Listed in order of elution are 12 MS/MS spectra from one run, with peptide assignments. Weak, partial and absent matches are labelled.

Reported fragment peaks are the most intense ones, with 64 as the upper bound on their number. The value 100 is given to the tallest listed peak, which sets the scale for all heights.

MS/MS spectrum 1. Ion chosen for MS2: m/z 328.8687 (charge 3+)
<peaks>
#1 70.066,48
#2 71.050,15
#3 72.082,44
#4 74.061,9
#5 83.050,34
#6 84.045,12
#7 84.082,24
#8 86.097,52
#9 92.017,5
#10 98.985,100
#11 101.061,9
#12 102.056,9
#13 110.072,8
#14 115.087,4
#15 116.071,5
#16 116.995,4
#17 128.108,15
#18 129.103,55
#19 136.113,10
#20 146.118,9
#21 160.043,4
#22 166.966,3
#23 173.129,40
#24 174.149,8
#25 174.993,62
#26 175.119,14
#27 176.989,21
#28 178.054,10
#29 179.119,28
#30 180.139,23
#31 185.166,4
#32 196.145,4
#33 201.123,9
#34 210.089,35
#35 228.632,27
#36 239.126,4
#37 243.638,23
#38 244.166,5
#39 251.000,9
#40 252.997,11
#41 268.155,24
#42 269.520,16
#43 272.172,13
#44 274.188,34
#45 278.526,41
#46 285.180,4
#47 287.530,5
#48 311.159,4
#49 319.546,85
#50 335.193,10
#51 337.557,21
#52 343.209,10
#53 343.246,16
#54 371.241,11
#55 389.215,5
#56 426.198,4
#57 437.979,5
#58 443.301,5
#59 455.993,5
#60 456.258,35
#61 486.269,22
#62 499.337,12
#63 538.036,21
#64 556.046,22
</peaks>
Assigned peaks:
  175.12 y1
  274.19 y2
  389.22 y3
  486.27 y4
  243.64 y4^2
  371.24 b3
  499.34 b4
  343.25 a3
  70.07 immonium P
  72.08 immonium V
  74.06 immonium T
  84.08 immonium K-17
  86.10 immonium L/I
Proposed sequence: RTIKPDVR, probability 65%

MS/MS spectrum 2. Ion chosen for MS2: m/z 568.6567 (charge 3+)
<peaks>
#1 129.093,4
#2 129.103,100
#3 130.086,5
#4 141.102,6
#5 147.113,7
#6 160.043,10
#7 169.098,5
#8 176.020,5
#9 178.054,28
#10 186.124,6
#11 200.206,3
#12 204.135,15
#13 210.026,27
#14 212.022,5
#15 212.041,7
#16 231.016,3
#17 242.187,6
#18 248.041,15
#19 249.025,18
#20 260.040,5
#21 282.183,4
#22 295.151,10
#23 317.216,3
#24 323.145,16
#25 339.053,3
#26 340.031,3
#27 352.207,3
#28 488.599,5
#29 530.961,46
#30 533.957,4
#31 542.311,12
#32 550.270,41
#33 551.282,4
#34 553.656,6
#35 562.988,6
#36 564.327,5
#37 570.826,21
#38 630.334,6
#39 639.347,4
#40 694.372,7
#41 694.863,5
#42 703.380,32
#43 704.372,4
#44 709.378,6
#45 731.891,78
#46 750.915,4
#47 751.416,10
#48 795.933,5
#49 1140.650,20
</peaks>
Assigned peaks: no ion series assigned
Proposed sequence: not identified

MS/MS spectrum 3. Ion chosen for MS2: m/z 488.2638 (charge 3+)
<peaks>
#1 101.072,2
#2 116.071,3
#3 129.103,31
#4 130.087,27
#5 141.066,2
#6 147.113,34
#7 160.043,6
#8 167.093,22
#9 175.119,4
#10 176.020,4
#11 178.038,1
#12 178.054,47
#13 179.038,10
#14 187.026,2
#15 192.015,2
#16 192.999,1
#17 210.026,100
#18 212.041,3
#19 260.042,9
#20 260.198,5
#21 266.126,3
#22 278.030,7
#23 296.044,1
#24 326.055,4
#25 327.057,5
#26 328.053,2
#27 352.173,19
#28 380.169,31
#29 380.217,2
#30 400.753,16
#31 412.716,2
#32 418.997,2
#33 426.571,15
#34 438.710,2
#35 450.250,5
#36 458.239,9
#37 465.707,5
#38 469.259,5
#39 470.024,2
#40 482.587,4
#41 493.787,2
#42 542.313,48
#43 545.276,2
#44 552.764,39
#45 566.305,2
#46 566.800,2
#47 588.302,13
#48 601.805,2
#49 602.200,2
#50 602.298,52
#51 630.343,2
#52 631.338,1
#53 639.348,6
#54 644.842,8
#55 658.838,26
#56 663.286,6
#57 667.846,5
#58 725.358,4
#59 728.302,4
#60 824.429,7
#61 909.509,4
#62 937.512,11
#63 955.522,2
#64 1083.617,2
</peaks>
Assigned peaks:
  147.11 y1
  260.20 y2
  400.75 y7^2
  493.79 y9^2
  1083.62 y10
  542.31 y10^2
  639.35 y11^2
  426.57 y11^3
  450.25 y12^3
  469.26 y13^3
  380.17 b4
  663.29 b7
  438.71 b9^2
  552.76 b11^2
  602.30 b12^2
  658.84 b13^2
  129.10 y1-18
  130.09 y1-17
  630.34 y11-18^2
  352.17 a4
  482.59 parent-17^3
  266.13 int(AH[+57.0215])
Proposed sequence: GGAH[+57.0215]PGEGRVEVLK, probability 75% / [+57.0215]-GGAHPGEGRVEVLK, probability 10%
The peaks do not settle the modification site.
Protein: Lysyl oxidase homolog 3 (LOXL3, P58215)
Taxon: Homo sapiens

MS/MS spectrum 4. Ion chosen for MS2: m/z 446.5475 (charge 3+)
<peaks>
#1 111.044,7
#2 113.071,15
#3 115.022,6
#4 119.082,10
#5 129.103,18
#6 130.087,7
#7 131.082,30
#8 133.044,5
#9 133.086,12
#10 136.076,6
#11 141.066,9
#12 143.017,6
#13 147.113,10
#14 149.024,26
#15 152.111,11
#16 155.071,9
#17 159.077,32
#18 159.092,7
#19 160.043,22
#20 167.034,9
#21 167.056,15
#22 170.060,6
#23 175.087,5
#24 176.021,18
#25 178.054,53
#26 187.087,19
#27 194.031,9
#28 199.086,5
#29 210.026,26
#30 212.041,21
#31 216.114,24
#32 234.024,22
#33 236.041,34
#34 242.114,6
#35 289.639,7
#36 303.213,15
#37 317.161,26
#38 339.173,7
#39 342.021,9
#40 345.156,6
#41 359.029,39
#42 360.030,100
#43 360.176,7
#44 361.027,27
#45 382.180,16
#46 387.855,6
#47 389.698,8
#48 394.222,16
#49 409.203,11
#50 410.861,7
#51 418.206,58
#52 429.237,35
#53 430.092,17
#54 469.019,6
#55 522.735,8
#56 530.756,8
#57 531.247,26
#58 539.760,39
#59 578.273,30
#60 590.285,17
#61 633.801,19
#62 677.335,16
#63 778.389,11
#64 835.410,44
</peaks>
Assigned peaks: no ion series assigned
Proposed sequence: no peptide assigned

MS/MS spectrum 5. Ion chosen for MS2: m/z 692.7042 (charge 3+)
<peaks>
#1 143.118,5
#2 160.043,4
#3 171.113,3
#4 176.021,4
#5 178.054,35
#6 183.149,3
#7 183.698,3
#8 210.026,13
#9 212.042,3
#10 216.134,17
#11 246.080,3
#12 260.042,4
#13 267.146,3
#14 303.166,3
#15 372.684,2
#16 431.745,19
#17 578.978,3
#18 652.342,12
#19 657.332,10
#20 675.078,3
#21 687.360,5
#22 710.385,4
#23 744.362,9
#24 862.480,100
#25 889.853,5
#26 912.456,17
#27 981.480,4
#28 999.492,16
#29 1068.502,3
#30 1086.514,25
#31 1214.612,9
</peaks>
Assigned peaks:
  652.34 y5
  862.48 y7
  431.75 y7^2
  710.39 y13^2
  171.11 b2
  657.33 b7
  744.36 b8
  372.68 b8^2
  912.46 b10
  999.49 b11
  1086.51 b12
  1214.61 b13
  981.48 b11-18
  1068.50 b12-18
  143.12 a2
  216.13 int(SK)
  303.17 int(SSK)
Proposed sequence: AVTGRGDSPASSKPISINYR, probability 90%
Elemental formula: C88H146N28O30
Precursor error: +7.1 ppm
Bonds covered: 8 of 19
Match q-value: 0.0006
Protein: Fibronectin (FN1, P02751)
Taxon: Homo sapiens

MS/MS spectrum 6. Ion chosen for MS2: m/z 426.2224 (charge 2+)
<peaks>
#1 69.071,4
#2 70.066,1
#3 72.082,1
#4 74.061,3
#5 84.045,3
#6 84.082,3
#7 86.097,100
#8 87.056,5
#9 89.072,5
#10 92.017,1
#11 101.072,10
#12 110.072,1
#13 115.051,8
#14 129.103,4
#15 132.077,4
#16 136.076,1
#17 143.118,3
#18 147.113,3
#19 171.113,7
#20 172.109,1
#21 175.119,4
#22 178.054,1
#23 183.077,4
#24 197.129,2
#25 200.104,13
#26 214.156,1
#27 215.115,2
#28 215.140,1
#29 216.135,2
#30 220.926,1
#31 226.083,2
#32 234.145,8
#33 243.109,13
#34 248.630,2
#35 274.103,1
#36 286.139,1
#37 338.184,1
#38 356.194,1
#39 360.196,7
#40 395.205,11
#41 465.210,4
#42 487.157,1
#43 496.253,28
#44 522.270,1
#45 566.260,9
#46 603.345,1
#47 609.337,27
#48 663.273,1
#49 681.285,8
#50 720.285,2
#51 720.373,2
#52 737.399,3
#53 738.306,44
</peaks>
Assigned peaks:
  175.12 y1
  338.18 y2
  395.21 y3
  496.25 y4
  248.63 y4^2
  609.34 y5
  737.40 y6
  115.05 b1
  243.11 b2
  356.19 b3
  720.37 y6-17
  360.20 y6-18^2
  226.08 b2-17
  87.06 a1
  215.12 a2
  197.13 int(IT-18)
  215.14 int(IT)
  74.06 immonium T
  84.05 immonium Q-17
  86.10 immonium L/I
  101.07 immonium Q
  136.08 immonium Y
Proposed sequence: [+43.0058]-AQITGYR, probability 90%
Elemental formula: C36H58N12O12
Precursor error: +0.6 ppm
Bonds covered: 6 of 6
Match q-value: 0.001
Protein: Fibronectin (FN1, P02751)
Taxon: Homo sapiens

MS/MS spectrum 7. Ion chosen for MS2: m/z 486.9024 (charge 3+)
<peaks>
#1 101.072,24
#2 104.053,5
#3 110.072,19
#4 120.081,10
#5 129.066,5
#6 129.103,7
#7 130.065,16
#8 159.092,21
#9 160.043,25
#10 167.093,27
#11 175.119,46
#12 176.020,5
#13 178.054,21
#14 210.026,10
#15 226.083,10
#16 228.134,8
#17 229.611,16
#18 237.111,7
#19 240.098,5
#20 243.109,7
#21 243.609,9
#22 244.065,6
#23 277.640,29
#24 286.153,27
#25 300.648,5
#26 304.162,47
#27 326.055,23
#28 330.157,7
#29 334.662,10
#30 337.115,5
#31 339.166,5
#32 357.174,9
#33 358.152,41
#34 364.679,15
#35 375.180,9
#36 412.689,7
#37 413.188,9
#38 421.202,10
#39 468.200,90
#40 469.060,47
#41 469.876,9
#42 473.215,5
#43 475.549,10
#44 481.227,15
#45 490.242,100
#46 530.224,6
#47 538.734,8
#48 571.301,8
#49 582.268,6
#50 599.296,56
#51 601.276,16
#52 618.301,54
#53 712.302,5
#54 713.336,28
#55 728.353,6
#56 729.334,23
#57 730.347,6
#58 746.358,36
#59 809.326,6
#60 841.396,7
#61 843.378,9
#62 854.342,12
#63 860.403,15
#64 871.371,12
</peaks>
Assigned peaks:
  175.12 y1
  304.16 y2
  490.24 y3
  618.30 y4
  746.36 y5
  860.40 y6
  358.15 b2
  243.61 b3^2
  599.30 b4
  713.34 b5
  357.17 b5^2
  841.40 b6
  421.20 b6^2
  286.15 y2-18
  473.22 y3-17
  237.11 y3-17^2
  601.28 y4-17
  300.65 y4-18^2
  728.35 y5-18
  729.33 y5-17
  364.68 y5-18^2
  843.38 y6-17
  468.20 b3-18
  582.27 b4-17
  412.69 b6-17^2
  167.09 a1
  330.16 a2
  571.30 a4
  481.23 parent-17^3
  228.13 int(IN)
  243.11 int(NQ)
  101.07 immonium Q
  110.07 immonium H
  159.09 immonium W
Proposed sequence: H[+57.0215]YQINQQWER, probability 50% / [+57.0215]-HYQINQQWER, probability 20%
The peaks do not settle the modification site.

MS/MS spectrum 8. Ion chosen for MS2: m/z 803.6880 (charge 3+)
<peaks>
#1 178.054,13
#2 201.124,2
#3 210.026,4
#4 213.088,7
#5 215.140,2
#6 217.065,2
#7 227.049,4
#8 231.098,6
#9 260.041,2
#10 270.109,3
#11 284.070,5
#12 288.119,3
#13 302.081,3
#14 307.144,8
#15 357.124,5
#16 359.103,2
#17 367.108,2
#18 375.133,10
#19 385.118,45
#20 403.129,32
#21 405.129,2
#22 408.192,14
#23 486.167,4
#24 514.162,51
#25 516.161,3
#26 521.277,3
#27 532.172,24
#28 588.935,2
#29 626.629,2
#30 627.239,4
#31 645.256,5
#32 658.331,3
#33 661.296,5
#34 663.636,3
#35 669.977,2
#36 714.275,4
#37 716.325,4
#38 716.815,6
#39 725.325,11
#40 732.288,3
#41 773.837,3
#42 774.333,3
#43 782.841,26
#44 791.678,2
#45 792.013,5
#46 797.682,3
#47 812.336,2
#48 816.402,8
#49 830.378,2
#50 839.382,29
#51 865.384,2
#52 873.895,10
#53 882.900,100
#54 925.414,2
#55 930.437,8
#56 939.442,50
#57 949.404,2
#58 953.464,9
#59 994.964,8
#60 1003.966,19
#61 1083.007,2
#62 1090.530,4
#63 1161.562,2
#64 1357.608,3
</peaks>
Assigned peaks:
  307.14 y2
  408.19 y3
  521.28 y4
  658.33 y5
  816.40 y7
  953.46 y8
  1090.53 y9
  1161.56 y10
  661.30 y11^2
  725.33 y12^2
  782.84 y13^2
  839.38 y14^2
  882.90 y15^2
  939.44 y16^2
  1003.97 y17^2
  1083.01 y19^2
  302.08 b3
  403.13 b4
  532.17 b5
  645.26 b6
  732.29 b7
  716.33 y12-18^2
  716.82 y12-17^2
  773.84 y13-18^2
  774.33 y13-17^2
  830.38 y14-18^2
  873.90 y15-18^2
  930.44 y16-18^2
  994.96 y17-18^2
  227.05 b2-18
  284.07 b3-18
  385.12 b4-18
  514.16 b5-18
  627.24 b6-18
  714.28 b7-18
  217.07 a2
  375.13 a4
  797.68 parent-18^3
  201.12 int(LS)
  213.09 int(TE-18)
  215.14 int(IT)
  231.10 int(TE)
  270.11 int(GTE-18)
  288.12 int(GTE)
Proposed sequence: C[+39.9949]TGTELSLDQC[+57.0215]AHHGTHITC[+57.0215]K, probability 75%

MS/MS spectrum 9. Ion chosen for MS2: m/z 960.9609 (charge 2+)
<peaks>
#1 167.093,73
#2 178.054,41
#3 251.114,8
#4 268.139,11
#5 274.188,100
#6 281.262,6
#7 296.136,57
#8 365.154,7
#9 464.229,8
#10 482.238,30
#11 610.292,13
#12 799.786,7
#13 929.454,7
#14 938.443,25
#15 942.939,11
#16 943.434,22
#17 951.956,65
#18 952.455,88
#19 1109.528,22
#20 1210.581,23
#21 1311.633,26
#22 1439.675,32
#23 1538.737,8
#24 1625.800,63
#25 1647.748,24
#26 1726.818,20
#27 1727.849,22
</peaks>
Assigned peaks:
  274.19 y2
  1109.53 y11
  1210.58 y12
  1311.63 y13
  1439.68 y14
  1538.74 y15
  1625.80 y16
  1726.82 y17
  296.14 b2
  482.24 b4
  610.29 b5
  1647.75 b16
  365.15 b3-18
  464.23 b4-18
  167.09 a1
  268.14 a2
  951.96 parent-18^2
  952.46 parent-17^2
Proposed sequence: H[+57.0215]TSVQTTSSGSGPFTDVR, probability 30% / [+57.0215]-HTSVQTTSSGSGPFTDVR, probability 10%
The peaks do not settle the modification site.

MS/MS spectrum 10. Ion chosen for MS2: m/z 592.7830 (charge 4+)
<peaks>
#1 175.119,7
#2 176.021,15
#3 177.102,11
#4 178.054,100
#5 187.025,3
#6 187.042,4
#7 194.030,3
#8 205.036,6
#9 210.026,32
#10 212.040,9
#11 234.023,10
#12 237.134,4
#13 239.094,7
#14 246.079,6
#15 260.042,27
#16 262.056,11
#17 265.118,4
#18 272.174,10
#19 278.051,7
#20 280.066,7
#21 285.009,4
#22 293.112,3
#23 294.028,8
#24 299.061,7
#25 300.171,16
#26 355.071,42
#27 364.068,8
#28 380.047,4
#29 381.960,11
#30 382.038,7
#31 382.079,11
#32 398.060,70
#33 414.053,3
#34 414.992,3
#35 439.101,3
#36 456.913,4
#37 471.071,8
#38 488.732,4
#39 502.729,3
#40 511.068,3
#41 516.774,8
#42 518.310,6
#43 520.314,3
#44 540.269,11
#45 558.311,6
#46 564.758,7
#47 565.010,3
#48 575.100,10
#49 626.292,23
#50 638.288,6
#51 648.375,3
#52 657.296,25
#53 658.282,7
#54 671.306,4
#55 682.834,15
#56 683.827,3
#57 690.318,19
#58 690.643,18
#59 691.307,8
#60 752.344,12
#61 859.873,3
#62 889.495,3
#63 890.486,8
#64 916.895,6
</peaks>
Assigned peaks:
  175.12 y1
  540.27 y9^2
  626.29 y11^2
  682.83 y12^2
  859.87 y14^2
  916.90 y15^2
  657.30 y16^3
  690.32 y17^3
  752.34 y18^3
  300.17 b2
  502.73 b7^2
  272.17 a2
Proposed sequence: IWVHNC[+57.0215]H[+57.0215]IGDAFSEEANRR, probability 70% / IWVH[+57.0215]NC[+57.0215]HIGDAFSEEANRR, probability 20%
The peaks do not settle the modification site.
Protein: Lysyl oxidase homolog 3 (LOXL3, P58215)
Taxon: Homo sapiens

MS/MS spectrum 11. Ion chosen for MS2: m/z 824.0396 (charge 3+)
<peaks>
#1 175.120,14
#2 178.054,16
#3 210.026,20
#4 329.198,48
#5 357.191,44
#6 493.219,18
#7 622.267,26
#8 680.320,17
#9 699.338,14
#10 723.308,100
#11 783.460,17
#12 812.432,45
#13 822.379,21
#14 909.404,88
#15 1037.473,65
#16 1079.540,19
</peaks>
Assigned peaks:
  175.12 y1
  493.22 y4
  622.27 y5
  723.31 y6
  822.38 y7
  909.40 y8
  1037.47 y9
  357.19 b2
  699.34 b5
  812.43 b6
  329.20 a2
Proposed sequence: [+57.0215]-IWLDNLSC[+57.0215]SGTEQSVTEC[+57.0215]ASR, probability 70%

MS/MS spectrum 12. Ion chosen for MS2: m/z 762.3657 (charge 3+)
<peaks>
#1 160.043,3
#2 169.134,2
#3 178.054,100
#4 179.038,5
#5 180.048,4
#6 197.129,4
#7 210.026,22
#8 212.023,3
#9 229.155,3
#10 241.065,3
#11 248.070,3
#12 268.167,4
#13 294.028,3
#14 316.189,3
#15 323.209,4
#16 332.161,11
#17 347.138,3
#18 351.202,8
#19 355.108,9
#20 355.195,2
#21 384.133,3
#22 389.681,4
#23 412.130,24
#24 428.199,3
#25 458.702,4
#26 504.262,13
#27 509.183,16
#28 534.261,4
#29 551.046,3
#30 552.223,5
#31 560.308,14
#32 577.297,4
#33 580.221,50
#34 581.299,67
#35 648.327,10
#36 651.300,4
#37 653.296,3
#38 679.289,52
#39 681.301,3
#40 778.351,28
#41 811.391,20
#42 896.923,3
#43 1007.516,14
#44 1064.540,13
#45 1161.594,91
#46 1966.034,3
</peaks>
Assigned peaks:
  577.30 y6
  648.33 y7
  811.39 y8
  1007.52 y10
  504.26 y10^2
  1064.54 y11
  1161.59 y12
  581.30 y12^2
  241.07 b2
  355.11 b4
  412.13 b5
  509.18 b6
  580.22 b7
  679.29 b8
  778.35 b9
  384.13 a5
  552.22 a7
  169.13 int(VP-28)
  197.13 int(VP)
  248.07 int(SC[+57.0215])
  268.17 int(PAV)
  347.14 int(VSC[+57.0215])
  351.20 int(VPGP)
Proposed sequence: C[+39.9949]PGGGPAVVSC[+57.0215]VPGPVYAASSGQK, probability 70%

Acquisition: The sample is from Homo sapiens. The protease used was trypsin. Fragmentation technique: HCD.